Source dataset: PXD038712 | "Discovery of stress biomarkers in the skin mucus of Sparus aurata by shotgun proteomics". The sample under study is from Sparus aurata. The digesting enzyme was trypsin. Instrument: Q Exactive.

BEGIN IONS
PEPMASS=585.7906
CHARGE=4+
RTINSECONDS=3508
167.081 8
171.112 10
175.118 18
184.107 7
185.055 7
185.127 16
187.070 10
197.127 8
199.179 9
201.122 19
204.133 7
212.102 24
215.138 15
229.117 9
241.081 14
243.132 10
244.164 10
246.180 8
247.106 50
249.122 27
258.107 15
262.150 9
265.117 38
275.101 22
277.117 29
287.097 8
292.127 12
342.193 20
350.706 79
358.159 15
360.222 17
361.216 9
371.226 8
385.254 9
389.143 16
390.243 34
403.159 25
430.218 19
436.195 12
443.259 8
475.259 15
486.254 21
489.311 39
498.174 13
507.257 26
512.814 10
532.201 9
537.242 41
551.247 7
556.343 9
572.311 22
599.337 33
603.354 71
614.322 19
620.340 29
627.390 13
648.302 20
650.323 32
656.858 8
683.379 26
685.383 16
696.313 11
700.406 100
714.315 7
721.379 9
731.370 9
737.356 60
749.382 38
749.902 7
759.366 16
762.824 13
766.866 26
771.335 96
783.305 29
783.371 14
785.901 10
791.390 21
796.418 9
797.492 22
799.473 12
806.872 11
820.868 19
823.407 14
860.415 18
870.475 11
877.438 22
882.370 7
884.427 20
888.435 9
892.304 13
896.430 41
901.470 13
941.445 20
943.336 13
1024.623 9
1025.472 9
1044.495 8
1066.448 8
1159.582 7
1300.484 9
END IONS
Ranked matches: {"KLEDIC[+57.0215]PSTHNMDVPNVSRK": "high, 99%"}
Mods: carbamidomethylation on C6
Error: -1.2 ppm
Intensity explained: 37%
Bonds covered: 12 of 19
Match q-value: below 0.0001
Protein's organism: Sparus aurata
Order not shown by the fragments: K1-E3, P7-T9, M12-D13, S18-K20
What each peak is: y6-NH3 2+ = 342.19, y6 2+ = 350.71, int. LED = 358.16, b3 = 371.23, y3 = 390.24, b4 = 486.25, y4 = 489.31, int. HNMD = 498.17, int. PSTHN = 537.24, b5 = 599.34, y5 = 603.35, b11 2+ = 648.30, y6-NH3 = 683.38, y6 = 700.41, a6 = 731.37, b6 = 759.37, b13-NH3 2+ = 762.82, b13 2+ = 771.34, y14 2+ = 791.39, y7 = 799.47, b14 2+ = 820.87, b9 = 1044.50, y10 = 1159.58
Looks chimeric with: EYQELM[+15.9949]NVK, charge 2, m/z 585.28; its peaks: y2 = 246.18, y3 = 360.22, y4 = 507.26, y5 = 620.34, y6 = 749.38, y7 = 877.44